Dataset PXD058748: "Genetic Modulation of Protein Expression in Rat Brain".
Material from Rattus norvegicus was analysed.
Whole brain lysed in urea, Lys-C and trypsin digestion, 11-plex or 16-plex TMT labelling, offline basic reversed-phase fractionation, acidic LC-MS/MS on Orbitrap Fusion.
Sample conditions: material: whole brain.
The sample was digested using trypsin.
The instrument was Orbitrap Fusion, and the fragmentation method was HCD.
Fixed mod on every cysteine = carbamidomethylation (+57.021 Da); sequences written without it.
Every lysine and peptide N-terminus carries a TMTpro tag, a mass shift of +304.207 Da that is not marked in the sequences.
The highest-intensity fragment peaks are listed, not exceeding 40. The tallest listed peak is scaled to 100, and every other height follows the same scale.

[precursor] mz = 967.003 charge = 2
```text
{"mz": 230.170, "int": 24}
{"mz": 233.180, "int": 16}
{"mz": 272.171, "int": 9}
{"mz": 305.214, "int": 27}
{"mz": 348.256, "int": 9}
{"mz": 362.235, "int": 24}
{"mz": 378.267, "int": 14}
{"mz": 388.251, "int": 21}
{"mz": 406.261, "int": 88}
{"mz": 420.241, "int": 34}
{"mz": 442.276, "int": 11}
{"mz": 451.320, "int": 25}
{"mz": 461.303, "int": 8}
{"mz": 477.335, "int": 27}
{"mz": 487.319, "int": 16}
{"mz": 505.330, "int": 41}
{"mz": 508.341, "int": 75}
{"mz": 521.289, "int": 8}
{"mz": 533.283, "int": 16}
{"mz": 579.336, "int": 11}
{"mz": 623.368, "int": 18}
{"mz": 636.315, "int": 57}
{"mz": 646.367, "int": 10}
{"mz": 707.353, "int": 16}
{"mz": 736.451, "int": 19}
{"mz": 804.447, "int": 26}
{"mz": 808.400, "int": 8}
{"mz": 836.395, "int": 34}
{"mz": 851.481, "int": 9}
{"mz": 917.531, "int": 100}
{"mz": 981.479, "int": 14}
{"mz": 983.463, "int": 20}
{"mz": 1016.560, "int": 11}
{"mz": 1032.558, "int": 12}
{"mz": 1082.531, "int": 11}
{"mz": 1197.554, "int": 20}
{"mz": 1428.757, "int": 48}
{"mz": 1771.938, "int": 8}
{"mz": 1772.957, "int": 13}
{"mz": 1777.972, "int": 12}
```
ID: DTDAEFVDIDGK
Assignment confidence: very strong, 99%
Elemental formula: C72[13C]14H135N15[15N]4O30; Theoretical neutral mass: 1931.9973 Da; Intensity explained: 39%; Backbone bonds with an ion: 11 of 11; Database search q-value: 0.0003; Measured neutral mass: 1931.991 Da; Stretches of unproven order: none
Fragment matches:
```text
{"mz": 230.170, "int": 24} [?]
{"mz": 233.180, "int": 16} [?]
{"mz": 272.171, "int": 9} [?]
{"mz": 305.214, "int": 27} [cleaved tag]
{"mz": 348.256, "int": 9} [?]
{"mz": 362.235, "int": 24} [?]
{"mz": 378.267, "int": 14} [?]
{"mz": 388.251, "int": 21} [?]
{"mz": 406.261, "int": 88} [?]
{"mz": 420.241, "int": 34} [b1]
{"mz": 442.276, "int": 11} [?]
{"mz": 451.320, "int": 25} [y1]
{"mz": 461.303, "int": 8} [?]
{"mz": 477.335, "int": 27} [?]
{"mz": 487.319, "int": 16} [?]
{"mz": 505.330, "int": 41} [?]
{"mz": 508.341, "int": 75} [y2]
{"mz": 521.289, "int": 8} [b2]
{"mz": 533.283, "int": 16} [?]
{"mz": 579.336, "int": 11} [?]
{"mz": 623.368, "int": 18} [y3]
{"mz": 636.315, "int": 57} [b3]
{"mz": 646.367, "int": 10} [?]
{"mz": 707.353, "int": 16} [b4]
{"mz": 736.451, "int": 19} [y4]
{"mz": 804.447, "int": 26} [?]
{"mz": 808.400, "int": 8} [a5]
{"mz": 836.395, "int": 34} [b5]
{"mz": 851.481, "int": 9} [y5]
{"mz": 917.531, "int": 100} [?]
{"mz": 981.479, "int": 14} [?]
{"mz": 983.463, "int": 20} [b6]
{"mz": 1016.560, "int": 11} [?]
{"mz": 1032.558, "int": 12} [?]
{"mz": 1082.531, "int": 11} [b7]
{"mz": 1197.554, "int": 20} [b8]
{"mz": 1428.757, "int": 48} [?]
{"mz": 1771.938, "int": 8} [?]
{"mz": 1772.957, "int": 13} [?]
{"mz": 1777.972, "int": 12} [?]
```